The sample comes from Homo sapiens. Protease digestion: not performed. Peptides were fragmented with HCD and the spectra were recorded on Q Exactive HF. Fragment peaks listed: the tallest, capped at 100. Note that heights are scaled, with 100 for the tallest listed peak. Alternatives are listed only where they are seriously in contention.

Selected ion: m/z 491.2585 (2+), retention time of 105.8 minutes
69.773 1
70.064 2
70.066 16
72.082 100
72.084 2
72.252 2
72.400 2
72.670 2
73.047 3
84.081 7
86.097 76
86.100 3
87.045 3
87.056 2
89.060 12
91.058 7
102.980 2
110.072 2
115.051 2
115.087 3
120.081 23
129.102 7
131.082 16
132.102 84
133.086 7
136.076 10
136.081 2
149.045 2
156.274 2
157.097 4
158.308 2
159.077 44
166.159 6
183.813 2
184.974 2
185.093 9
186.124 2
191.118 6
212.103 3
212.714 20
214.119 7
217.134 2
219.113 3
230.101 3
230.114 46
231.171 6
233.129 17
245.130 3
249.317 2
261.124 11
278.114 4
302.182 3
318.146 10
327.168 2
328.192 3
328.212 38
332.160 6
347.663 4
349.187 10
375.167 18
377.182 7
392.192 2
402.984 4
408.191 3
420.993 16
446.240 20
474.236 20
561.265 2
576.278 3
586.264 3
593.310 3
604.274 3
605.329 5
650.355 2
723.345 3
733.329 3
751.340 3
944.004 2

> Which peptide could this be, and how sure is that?
SAAFPYGGVL
How sure: 0.99
Other possibilities: n/a

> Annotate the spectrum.
ion	m/z
imm(P)	70.066
imm(V)	72.082
imm(L/I)	86.097
internal GG-CO	87.056
internal GG	115.051
imm(F)	120.081
internal GV-CO	129.102
a2	131.082
y1	132.102
imm(Y)	136.076
internal GV	157.097
b2	159.077
internal AF-CO	191.118
b3-H2O	212.103
internal GGV	214.119
internal FP-CO	217.134
internal AF	219.113
b3	230.114
y2	231.171
internal PY-CO	233.129
internal FP	245.130
internal PY	261.124
internal YGG	278.114
internal PYG	318.146
a4	349.187
internal PYGG	375.167
b4	377.182
internal FPY	408.191
a5	446.240
b5	474.236
y6	605.329
a8	723.345
b8-H2O	733.329
b8	751.340

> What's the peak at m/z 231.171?
The identity of the m/z 231.171 peak is y2: the last 2 residues (VL), charge 1+.

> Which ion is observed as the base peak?
Peak at m/z 72.082, assigned imm(V): the immonium ion of valine.

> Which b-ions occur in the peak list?
b2, b3, b4, b5 and b8.

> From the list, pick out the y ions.
y1, y2 and y6.